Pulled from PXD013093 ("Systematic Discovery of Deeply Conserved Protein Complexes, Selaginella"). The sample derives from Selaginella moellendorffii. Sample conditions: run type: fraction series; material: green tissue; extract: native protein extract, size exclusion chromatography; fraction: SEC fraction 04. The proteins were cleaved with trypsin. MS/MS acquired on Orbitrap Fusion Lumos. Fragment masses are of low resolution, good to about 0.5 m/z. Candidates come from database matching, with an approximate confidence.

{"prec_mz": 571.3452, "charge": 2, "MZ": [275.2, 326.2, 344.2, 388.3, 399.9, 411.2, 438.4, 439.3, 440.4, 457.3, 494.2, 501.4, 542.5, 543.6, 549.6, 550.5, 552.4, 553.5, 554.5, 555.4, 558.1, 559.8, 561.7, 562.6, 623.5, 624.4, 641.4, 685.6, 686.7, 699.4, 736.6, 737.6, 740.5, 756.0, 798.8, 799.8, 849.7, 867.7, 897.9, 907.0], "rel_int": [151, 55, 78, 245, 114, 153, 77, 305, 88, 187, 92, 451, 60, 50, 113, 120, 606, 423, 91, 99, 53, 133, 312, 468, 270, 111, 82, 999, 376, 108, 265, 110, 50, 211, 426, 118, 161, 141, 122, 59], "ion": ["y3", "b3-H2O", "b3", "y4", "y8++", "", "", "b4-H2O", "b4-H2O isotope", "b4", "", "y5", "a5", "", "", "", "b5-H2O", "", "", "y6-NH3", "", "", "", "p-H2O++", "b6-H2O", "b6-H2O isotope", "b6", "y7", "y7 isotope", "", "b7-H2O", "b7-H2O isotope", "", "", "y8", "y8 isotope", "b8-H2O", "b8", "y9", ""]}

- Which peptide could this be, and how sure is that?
  #1 EDVILALIGAK: very high

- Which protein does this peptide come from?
  Uncharacterized protein (SELMODRAFT_77935, D8QUK1), residues 210 to 220 (shared; other genes: 1).

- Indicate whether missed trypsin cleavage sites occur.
  No missed sites.